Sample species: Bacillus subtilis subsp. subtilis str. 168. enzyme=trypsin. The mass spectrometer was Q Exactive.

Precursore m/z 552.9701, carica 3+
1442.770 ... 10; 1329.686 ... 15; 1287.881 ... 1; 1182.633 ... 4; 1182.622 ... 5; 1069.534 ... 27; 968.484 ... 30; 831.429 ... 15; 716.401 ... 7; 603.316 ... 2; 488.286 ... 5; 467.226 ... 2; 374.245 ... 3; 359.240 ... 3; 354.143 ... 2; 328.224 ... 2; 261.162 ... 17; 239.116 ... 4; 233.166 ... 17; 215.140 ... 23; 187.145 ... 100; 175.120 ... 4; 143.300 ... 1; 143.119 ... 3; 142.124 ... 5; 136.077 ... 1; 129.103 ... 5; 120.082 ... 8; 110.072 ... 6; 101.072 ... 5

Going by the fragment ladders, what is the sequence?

The precursor ion (m/z 552.9701, charge 3+) has a neutral mass of 1655.888 Da.

y ions read from the C-terminal end; the starting point is water plus a proton (19.018):
y1 175.120: +156.102 = R
y3 359.240: +184.120 = a gap that may be A + L/I (this step gives no order)
y4 488.286: +129.046 = E
y5 603.316: +115.030 = D
y6 716.401: +113.085 = L/I
y7 831.429: +115.028 = D
y8 968.484: +137.055 = H
y9 1069.534: +101.050 = T
y10 1182.622: +113.088 = L/I
y11 1329.686: +147.064 = F
y12 1442.770: +113.084 = L/I
MH+ - last y ion: 214.13 = a gap that may be L/I + T (this step gives no order)

b ions: N-terminus first, starting mass one proton (1.007):
b2 215.140: +214.133 = a gap that may be L/I + T (this step gives no order)
b3 328.224: +113.084 = L/I

Partial sequence: [214.133 Da]LFLTHDLDE[184.120 Da]R. Read L as L or I.

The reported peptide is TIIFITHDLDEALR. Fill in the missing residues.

TI weighs 214.132, for the gap of 214.133.
AL weighs 184.121, for the gap of 184.120.
The peptide's calculated mass is 1655.888 Da.

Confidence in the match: 99%
What each peak is: {"imm(H)": 110.07, "imm(F)": 120.08, "y1": 175.12, "a2": 187.15, "b2": 215.14, "int. IF-CO": 233.17, "int. TH": 239.12, "int. IF": 261.16, "b3": 328.22, "int. THD": 354.14, "y3": 359.24, "int. IIF": 374.25, "int. ITHD": 467.23, "y4": 488.29, "y5": 603.32, "y6": 716.40, "y7": 831.43, "y8": 968.48, "y9": 1069.53, "y10": 1182.62, "y11": 1329.69, "y12": 1442.77}